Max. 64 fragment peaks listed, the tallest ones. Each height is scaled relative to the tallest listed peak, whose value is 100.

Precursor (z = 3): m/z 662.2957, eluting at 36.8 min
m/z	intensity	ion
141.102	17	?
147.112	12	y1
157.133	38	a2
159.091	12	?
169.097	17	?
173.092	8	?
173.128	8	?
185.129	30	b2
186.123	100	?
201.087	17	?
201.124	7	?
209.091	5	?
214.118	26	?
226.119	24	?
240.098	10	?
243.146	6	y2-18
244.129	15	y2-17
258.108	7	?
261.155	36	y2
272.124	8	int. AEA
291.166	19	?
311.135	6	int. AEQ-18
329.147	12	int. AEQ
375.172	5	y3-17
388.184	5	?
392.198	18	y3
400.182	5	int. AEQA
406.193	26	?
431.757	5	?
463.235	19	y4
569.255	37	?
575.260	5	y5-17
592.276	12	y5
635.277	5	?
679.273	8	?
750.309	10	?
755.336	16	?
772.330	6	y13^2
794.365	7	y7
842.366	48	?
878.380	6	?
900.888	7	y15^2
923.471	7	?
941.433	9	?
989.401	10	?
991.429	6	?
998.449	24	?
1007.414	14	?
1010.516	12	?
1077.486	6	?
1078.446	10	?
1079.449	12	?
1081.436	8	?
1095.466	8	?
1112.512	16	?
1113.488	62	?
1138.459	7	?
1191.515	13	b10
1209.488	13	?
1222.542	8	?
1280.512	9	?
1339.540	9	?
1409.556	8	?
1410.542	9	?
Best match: LAEQAERYDDMAEAMNK
Confidence in the match: confident, 99%
Could also be: -
PTMs: none
Theoretical neutral mass: 1983.8666 Da
Share of listed intensity explained: 27%
Bond coverage: 8 of 16
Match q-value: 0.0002
Protein: 14-3-3 domain-containing protein (RRG08_018523, A0AAE1CXE9)
Location: 16-32
Taxon: Elysia crispata
Residues the ladder does not order: L1-A2, E3-Q4, A5-D10, M11-A12

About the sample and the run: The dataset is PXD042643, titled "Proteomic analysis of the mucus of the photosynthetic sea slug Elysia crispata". The sample was obtained from Elysia crispata. The study characterises the protein composition of mucus secreted by the photosynthetic sea slug Elysia crispata. Mucus was collected from laboratory-reared adults as three pooled samples (seven animals each) to assess sampling reproducibility and annotate mucus protein functions. Recorded for this sample: material: mucus; time: adult. Digestion of the proteins employed trypsin. Spectra from Q Exactive, fragmentation method HCD.